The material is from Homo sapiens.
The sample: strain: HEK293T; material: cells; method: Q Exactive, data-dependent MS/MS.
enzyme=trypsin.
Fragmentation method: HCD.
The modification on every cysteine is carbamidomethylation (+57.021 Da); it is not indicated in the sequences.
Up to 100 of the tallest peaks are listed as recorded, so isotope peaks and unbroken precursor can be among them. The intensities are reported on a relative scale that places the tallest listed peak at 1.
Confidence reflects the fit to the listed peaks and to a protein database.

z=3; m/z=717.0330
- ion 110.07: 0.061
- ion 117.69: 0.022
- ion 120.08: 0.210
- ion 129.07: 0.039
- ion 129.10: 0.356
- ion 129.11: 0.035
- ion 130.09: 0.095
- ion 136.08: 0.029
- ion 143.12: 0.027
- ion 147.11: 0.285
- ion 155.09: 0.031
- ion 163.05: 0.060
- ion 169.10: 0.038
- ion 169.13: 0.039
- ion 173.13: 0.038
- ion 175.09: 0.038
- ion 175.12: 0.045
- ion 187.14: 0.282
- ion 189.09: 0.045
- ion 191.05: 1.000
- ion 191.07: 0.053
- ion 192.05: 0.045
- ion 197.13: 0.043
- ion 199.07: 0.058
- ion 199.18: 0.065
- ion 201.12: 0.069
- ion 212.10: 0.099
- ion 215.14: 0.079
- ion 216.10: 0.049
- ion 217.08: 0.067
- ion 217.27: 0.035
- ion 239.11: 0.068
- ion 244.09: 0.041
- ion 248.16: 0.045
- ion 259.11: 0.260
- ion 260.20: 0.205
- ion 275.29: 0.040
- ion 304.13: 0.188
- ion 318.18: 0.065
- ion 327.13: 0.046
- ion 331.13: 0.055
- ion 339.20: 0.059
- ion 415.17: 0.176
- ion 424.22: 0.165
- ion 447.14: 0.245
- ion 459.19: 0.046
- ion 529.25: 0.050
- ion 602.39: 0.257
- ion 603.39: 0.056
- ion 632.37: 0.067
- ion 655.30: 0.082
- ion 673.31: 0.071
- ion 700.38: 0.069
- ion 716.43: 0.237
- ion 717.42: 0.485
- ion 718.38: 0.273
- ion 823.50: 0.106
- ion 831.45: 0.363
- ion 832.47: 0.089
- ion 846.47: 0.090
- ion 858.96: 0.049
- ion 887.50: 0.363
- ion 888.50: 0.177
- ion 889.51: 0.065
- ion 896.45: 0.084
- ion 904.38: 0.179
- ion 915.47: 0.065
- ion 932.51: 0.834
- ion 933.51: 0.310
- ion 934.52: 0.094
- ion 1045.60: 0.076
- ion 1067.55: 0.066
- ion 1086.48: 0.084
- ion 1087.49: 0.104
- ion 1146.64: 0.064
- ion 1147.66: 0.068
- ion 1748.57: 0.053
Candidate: [Carbamyl]-M[Oxidation]IQDGKGDVTITNDGATILK 0.99
Formula: C89H153N25O34S
Calculated monoisotopic mass: 2148.0732 Da
Precursor mass error: +1.8 ppm
Matched intensity: 54%
Bond coverage: 11 of 19
Precursor neutral mass: 2148.077 Da
Order not shown by the fragments: Q3-D8, N13-D14, G15-T17
Peak assignments: int(GA) at 129.07, y1-H2O at 129.10, y1-NH3 at 130.09, y1 at 147.11, a1 at 163.05, int(VT-CO) at 173.13, y3++ at 187.14, b1 at 191.05, b1 isotope at 192.05, int(TI-H2O) at 197.13, int(VT) at 201.12, int(TI) at 215.14, int(TN) at 216.10, int(QD) at 244.09, y2 at 260.20, b2 at 304.13, int(TND) at 331.13, b3-NH3 at 415.17, y6 at 602.39, y6 isotope at 603.39, y8 at 831.45, b8 at 904.38, y9 at 932.51, y9 isotope at 933.51, y9 2nd isotope at 934.52, y10 at 1045.60, b10-H2O at 1086.48, b10-NH3 at 1087.49, y11 at 1146.64